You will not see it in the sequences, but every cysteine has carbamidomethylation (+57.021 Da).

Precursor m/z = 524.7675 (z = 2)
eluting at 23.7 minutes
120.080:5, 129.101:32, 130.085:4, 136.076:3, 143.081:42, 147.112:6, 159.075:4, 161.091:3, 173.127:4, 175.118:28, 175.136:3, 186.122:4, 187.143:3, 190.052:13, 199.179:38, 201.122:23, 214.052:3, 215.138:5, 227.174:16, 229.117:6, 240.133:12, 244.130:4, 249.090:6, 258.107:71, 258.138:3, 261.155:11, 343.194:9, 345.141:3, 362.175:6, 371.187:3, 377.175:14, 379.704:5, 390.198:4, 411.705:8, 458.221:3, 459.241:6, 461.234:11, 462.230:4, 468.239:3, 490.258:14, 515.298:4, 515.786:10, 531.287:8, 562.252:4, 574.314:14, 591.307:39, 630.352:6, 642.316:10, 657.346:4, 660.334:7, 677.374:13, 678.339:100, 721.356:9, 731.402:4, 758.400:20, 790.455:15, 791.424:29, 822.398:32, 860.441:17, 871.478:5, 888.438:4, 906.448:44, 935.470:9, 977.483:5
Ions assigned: 175.118 = y1; 377.175 = y3; 490.258 = y4; 591.307 = y5; 678.339 = y6; 791.424 = y7; 906.448 = y8; 977.483 = y9; 143.081 = b2; 258.107 = b3; 371.187 = b4; 458.221 = b5; 888.438 = y8-H2O; 343.194 = a4; 173.127 = int(LS-CO); 187.143 = int(TL-CO); 201.122 = int(LS); 215.138 = int(TL); 229.117 = int(DL)
Best hit: AADLSTLSDR
ID confidence: 99%
Calculated monoisotopic mass: 1047.5197 Da
Mass error: +0.8 ppm
Protein: Leucine-rich PPR motif-containing protein, mitochondrial (mma-1, Q17974)
Organism: Caenorhabditis elegans
Measured neutral mass: 1047.520 Da
Order not shown by the fragments: S8-D9

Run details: The biological source of the sample is Caenorhabditis elegans. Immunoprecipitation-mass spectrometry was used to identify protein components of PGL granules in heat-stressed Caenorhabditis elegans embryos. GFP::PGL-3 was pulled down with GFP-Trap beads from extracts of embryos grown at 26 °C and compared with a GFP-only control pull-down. Conditions of this sample: material: embryos; treatment: heat stress (26 °C); extract: GFP-Trap immunoprecipitation. The protease used was trypsin. Instrument = Orbitrap Exploris 480; fragmentation = HCD.